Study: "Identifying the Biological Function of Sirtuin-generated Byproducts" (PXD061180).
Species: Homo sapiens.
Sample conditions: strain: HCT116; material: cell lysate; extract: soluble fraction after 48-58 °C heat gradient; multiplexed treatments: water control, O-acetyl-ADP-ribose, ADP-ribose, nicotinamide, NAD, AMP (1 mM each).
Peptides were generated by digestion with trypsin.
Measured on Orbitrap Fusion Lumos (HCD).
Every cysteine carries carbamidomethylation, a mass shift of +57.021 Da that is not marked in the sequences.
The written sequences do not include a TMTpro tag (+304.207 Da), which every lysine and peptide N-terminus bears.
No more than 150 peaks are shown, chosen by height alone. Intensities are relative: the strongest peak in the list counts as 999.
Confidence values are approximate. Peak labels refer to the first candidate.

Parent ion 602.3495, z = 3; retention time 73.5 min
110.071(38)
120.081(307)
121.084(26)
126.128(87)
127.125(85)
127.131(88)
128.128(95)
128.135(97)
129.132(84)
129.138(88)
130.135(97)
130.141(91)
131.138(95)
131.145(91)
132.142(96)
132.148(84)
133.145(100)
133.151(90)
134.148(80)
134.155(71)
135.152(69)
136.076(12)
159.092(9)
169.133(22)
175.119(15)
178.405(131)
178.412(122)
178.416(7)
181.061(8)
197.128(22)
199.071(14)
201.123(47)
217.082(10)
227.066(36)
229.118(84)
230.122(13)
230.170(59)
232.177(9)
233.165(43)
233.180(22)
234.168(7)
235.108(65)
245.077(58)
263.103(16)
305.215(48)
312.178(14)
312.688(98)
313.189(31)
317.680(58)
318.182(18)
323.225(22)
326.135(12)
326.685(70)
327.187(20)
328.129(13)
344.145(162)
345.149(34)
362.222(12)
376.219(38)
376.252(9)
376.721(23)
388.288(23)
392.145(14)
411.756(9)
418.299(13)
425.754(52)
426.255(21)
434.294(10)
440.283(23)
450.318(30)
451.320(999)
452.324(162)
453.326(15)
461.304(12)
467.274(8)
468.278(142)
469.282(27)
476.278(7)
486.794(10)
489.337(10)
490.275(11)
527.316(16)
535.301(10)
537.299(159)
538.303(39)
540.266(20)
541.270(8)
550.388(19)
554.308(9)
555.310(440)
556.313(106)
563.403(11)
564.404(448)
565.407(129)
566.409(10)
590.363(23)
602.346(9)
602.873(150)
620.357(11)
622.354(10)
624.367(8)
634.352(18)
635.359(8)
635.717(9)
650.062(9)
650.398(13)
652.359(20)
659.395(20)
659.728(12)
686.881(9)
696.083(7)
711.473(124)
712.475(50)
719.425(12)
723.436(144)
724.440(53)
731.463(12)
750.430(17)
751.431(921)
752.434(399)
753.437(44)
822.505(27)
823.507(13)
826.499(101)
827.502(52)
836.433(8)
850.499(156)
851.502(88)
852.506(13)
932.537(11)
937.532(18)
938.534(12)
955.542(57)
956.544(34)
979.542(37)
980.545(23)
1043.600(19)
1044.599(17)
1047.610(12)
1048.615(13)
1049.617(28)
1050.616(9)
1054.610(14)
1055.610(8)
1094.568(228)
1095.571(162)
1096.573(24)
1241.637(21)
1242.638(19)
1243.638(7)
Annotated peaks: 451.320 y1; 564.404 y2; 711.473 y3; 826.499 y4; 955.542 y5; 1054.610 y6; 468.278 b1; 555.310 b2; 652.359 b3; 751.431 b4; 850.499 b5; 979.542 b6; 1094.568 b7; 1241.637 b8; 434.294 y1-NH3; 937.532 y5-H2O; 537.299 b2-H2O; 634.352 b3-H2O; 440.283 a1; 527.316 a2; 624.367 a3; 723.436 a4; 822.505 a5; 602.346 parent 3+; 169.133 PV-CO internal; 197.128 PV internal; 201.123 VE-CO internal; 217.082 ED-CO internal; 227.066 ED-H2O internal; 229.118 VE internal; 235.108 DF-CO internal; 245.077 ED internal; 263.103 DF internal; 326.135 VED-H2O internal; 344.145 VED internal; 392.145 EDF internal; 540.266 PVVED internal; 120.081 Imm-F; 136.076 Imm-Y; 305.215 intact tag; 126.128 tag reporter; 127.125 tag reporter; 127.131 tag reporter; 128.128 tag reporter; 128.135 tag reporter; 129.132 tag reporter; 129.138 tag reporter; 130.135 tag reporter; 130.141 tag reporter; 131.138 tag reporter; 131.145 tag reporter; 132.142 tag reporter; 132.148 tag reporter; 133.145 tag reporter; 133.151 tag reporter; 134.148 tag reporter; 134.155 tag reporter; 135.152 tag reporter; 121.084 Imm-F iso1; 230.122 VE internal iso1; 345.149 VED internal iso1; 452.324 y1 iso1; 453.326 y1 iso2; 469.282 b1 iso1; 538.303 b2-H2O iso1; 541.270 PVVED internal iso1; 556.313 b2 iso1; 565.407 y2 iso1; 566.409 y2 iso2; 635.359 b3-H2O iso1; 712.475 y3 iso1; 724.440 a4 iso1; 752.434 b4 iso1; 753.437 b4 iso2; 823.507 a5 iso1; 827.502 y4 iso1; 851.502 b5 iso1; 852.506 b5 iso2; 938.534 y5-H2O iso1; 956.544 y5 iso1; 980.545 b6 iso1; 1055.610 y6 iso1; 1095.571 b7 iso1; 1096.573 b7 iso2; 1242.638 b8 iso1; 1243.638 b8 iso2
Matches: {"YSPVVEDFIK": "very high, 99%"}
Modifications: only the fixed ones | Matched intensity: 84% | Bond coverage: 9 of 9 | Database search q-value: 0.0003 | Organism: Homo sapiens | Peptide ends: one end was not made by the enzyme | Stretches of unproven order: none